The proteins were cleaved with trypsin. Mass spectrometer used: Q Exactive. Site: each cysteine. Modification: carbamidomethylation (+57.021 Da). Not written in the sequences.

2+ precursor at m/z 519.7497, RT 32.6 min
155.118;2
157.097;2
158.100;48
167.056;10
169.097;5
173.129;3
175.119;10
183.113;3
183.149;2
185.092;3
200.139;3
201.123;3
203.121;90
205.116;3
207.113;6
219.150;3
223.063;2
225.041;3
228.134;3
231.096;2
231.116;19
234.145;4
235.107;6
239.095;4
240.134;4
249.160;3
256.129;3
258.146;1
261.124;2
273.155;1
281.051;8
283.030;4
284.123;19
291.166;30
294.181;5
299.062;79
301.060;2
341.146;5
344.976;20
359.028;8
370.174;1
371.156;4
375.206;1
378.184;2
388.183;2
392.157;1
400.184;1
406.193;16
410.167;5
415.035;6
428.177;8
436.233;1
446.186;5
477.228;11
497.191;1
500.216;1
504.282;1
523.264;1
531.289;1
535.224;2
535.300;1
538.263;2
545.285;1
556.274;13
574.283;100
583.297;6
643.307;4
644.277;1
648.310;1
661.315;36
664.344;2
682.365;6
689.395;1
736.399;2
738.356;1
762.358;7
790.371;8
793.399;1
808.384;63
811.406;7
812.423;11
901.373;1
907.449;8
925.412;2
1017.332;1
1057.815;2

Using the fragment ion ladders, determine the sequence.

Since the precursor at m/z 519.7497 has charge 2+, its neutral mass is 1037.485 Da.

With water plus a proton (19.018) as the starting point, the y ladder from the C-terminus reads:
y2 234.145: +215.127 = perhaps K + S (order unknown)
y3 291.166: +57.021 = G
y4 406.193: +115.027 = D
y5 477.228: +71.035 = A
y6 574.283: +97.055 = P
y7 661.315: +87.032 = S
y8 808.384: +147.069 = F
y9 907.449: +99.065 = V
Intact peptide (MH+) less the final y ion: 131.04 = M

Starting from a proton (1.007), the b series reads from the N-terminus:
b2 231.116: +230.109 = perhaps E + T, or M + V (order unknown)
b3 378.184: +147.068 = F

Result: MVFSPADG{215.127}, incomplete where a mass is shown.

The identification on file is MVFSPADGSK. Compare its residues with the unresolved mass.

SK weighs 215.127, for the gap of 215.127.
Calculated mass 1037.485 Da; observed 1037.485 Da.

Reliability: 99%
Assignments:
internal SP-CO 157.097
internal PA 169.097
internal SP 185.092
a(2) 203.121
internal FS-CO 207.113
b(2) 231.116
y(2) 234.145
internal FS 235.107
internal SPA 256.129
y(3)-H2O 273.155
internal PAD 284.123
y(3) 291.166
internal PADG 341.146
internal SPAD 371.156
b(3) 378.184
y(4)-H2O 388.183
y(4) 406.193
internal PADGS 428.177
y(5) 477.228
y(6)-H2O 556.274
y(6) 574.283
y(7)-H2O 643.307
y(7) 661.315
y(8)-H2O 790.371
y(8) 808.384
y(9) 907.449